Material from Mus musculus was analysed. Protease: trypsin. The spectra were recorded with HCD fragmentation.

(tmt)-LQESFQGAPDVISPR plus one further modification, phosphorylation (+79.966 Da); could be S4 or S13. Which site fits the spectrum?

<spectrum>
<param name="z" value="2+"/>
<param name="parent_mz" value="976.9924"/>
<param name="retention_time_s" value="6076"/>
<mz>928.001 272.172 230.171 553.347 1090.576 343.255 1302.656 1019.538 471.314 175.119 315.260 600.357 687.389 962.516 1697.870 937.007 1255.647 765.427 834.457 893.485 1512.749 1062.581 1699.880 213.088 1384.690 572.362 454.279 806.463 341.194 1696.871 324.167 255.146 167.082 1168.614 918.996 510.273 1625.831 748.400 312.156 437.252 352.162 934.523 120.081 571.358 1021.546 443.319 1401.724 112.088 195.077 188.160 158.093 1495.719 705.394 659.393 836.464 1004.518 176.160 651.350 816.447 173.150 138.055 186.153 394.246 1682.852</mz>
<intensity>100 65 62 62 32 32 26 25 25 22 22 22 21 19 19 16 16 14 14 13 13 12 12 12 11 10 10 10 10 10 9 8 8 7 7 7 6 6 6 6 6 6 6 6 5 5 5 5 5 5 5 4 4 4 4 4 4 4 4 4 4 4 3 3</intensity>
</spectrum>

S13 is the site: (tmt)-LQESFQGAPDVIS(ph)PR. Putting the modification on S13 matches b7 at 1019.538, b8 at 1090.576 and b10 at 1302.656; putting it on S4 does not.

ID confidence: 99%
Marked peaks: immonium R-NH3 = 112.088, immonium F = 120.081, y1-NH3 = 158.093, y1 = 175.119, internal PD = 213.088, intact tag = 230.171, y2-NH3 = 255.146, y2 = 272.172, internal PDV = 312.156, a1 = 315.260, y3-H3PO4 = 341.194, b1 = 343.255, a2 = 443.319, b2 = 471.314, y5-H3PO4 = 553.347, a3 = 572.362, b3 = 600.357, a4 = 659.393, b4 = 687.389, y7-H3PO4 = 765.427, a5 = 806.463, b5-H2O = 816.447, b5 = 834.457, y8-H3PO4 = 836.464, y9-H3PO4 = 893.485, precursor-H3PO4(2+) = 928.001, a6 = 934.523, b6 = 962.516, b7 = 1019.538, y10-H3PO4 = 1021.546, a8 = 1062.581, b8 = 1090.576, y11-H3PO4 = 1168.614, y12-H3PO4 = 1255.647, b10 = 1302.656, b11-NH3 = 1384.690, b11 = 1401.724, y14-H3PO4 = 1512.749